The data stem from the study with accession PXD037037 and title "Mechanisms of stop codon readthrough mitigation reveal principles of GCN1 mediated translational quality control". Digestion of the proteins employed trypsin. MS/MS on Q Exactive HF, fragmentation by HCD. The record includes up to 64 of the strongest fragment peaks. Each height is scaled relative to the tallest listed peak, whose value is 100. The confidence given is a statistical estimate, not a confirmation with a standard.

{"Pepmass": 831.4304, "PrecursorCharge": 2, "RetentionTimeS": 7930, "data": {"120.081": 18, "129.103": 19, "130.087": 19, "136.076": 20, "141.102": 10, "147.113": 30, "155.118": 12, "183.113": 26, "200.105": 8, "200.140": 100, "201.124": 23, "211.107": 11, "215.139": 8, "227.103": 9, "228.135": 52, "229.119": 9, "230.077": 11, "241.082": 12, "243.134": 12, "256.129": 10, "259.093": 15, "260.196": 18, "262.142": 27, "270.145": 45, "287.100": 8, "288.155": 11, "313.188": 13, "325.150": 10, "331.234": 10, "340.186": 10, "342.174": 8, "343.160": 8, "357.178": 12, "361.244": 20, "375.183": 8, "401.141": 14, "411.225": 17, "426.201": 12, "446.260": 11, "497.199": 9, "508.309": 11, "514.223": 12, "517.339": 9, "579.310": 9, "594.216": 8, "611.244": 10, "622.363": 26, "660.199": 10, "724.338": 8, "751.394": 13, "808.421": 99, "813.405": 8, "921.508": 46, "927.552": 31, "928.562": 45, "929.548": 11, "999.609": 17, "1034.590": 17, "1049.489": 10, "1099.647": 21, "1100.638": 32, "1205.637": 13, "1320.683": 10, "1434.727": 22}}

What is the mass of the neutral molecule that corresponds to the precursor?
The neutral mass is 1660.846 Da, from (m/z − 1.00728) × 2.

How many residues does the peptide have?
Its length is 15 residues.

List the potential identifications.
NLNDGNLIGENFTLK
Conf.: secure, 99%

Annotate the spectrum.
120.081 [Imm-F], 129.103 [y1-H2O+], 130.087 [y1-NH3+], 147.113 [y1+], 200.140 [a2+], 211.107 [b2-NH3+], 215.139 [int(TL)], 228.135 [b2+], 230.077 [int(ND)], 260.196 [y2+], 287.100 [int(NDG)], 325.150 [b3-NH3+], 342.174 [b3+], 343.160 [int(LND)], 361.244 [y3+], 401.141 [int(NDGN)], 497.199 [b5-NH3+], 508.309 [y4+], 514.223 [b5+], 611.244 [b6-NH3+], 622.363 [y5+], 724.338 [b7-NH3+], 751.394 [y6+], 808.421 [y7+], 921.508 [y8+], 1034.590 [y9+], 1205.637 [y11+], 1320.683 [y12+], 1434.727 [y13+]
Another precursor seems to contribute: SSLSSVTAPELASVAIK, 2+, precursor 830.46. Ions: 288.155 [b3+], 331.234 [y3+], 517.339 [y5+], 927.552 [y9+]